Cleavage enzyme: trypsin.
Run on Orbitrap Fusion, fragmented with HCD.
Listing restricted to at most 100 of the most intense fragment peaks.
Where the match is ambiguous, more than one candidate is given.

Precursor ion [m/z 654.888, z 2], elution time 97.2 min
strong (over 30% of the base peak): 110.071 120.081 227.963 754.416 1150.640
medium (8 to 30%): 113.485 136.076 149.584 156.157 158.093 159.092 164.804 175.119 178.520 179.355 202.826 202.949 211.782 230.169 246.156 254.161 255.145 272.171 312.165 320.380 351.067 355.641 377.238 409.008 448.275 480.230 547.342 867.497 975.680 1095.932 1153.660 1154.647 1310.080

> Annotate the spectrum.
120.081: F immonium, 158.093: y1-NH3, 175.119: y1, 230.169: whole tag, 254.161: y2-H2O, 255.145: y2-NH3, 272.171: y2, 312.165: y3-NH3, 377.238: b1, 754.416: b4, 867.497: b5

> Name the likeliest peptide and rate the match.
1) (+229.16)-FMFVLLGPR (0.99)

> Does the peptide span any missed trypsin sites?
None present.

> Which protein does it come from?
Anion exchange protein (Ae2, Q9VT48), residues 553 to 561 (other genes whose proteins hold it: 1).